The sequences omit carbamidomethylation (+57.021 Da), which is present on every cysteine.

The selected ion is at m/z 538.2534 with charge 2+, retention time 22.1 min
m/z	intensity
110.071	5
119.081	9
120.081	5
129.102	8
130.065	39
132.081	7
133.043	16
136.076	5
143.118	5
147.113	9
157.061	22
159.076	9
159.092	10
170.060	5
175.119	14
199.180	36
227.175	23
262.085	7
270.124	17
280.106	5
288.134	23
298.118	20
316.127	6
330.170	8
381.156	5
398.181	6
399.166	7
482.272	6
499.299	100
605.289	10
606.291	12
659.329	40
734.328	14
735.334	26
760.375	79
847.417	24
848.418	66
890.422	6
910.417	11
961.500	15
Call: EWTCPNLR (confident)
Molecular formula: C46H70N14O14S
Precursor error: +0.5 ppm
Assigned peaks: 133.043 = immonium C(cam), 159.092 = immonium W, 175.119 = y1, 262.085 = internal TC, 288.134 = a2, 298.118 = b2-H2O, 316.127 = b2, 330.170 = y5 2+, 399.166 = b3-H2O, 482.272 = y4-NH3, 499.299 = y4, 659.329 = y5, 760.375 = y6

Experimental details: Species sampled: Scophthalmus maximus. Conditions of this sample: material: liver lipid droplets; time: 48 hours post-injection; treatment: PBS injection (control). Proteins were subjected to digestion with trypsin. The mass spectrometer used was Q Exactive HF, with HCD as the fragmentation method.